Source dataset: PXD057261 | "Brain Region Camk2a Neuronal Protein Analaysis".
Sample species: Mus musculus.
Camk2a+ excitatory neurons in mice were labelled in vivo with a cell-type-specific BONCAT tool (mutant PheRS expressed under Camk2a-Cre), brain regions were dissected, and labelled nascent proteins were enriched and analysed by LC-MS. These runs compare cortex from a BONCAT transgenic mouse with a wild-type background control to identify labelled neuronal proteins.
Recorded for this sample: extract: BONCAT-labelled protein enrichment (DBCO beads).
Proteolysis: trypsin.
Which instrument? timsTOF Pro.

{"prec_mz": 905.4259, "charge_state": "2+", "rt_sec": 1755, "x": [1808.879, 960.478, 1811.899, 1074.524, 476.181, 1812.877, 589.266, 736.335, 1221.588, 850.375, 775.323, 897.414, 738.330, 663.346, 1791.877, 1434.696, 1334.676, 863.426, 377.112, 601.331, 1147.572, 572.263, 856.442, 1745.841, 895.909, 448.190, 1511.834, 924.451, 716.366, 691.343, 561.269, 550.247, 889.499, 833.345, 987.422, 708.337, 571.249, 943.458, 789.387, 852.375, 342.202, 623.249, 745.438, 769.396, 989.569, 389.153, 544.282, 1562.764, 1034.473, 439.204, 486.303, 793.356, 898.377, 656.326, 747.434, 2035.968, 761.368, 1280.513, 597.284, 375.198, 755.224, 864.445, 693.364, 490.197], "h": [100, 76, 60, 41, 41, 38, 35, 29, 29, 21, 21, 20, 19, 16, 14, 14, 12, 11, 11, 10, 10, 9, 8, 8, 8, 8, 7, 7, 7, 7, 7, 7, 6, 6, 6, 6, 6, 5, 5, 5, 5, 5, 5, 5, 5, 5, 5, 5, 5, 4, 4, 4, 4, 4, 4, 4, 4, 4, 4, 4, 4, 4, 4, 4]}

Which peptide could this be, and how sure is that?
1. SC(+57.02)EVLFNPFDDITPR (prob. 0.99)

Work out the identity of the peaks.
internal EVL (342.202) | b(3) (377.112) | b(4) (476.181) | y(4) (486.303) | a(5) (561.269) | b(5)-H2O (571.249) | b(5) (589.266) | y(5) (601.331) | a(6) (708.337) | b(6) (736.335) | b(7)-NH3 (833.345) | b(7) (850.375) | y(7) (863.426) | y(8)-NH3 (943.458) | y(8) (960.478) | y(9) (1074.524) | y(10) (1221.588) | y(11) (1334.676)

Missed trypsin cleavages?
Count: 0.

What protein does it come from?
Spliceosome-associated protein CWC27 homolog (Cwc27, Q3TKY6), residues 163 to 177.

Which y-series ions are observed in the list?
y4, y5, y7, y8, y9, y10 and y11.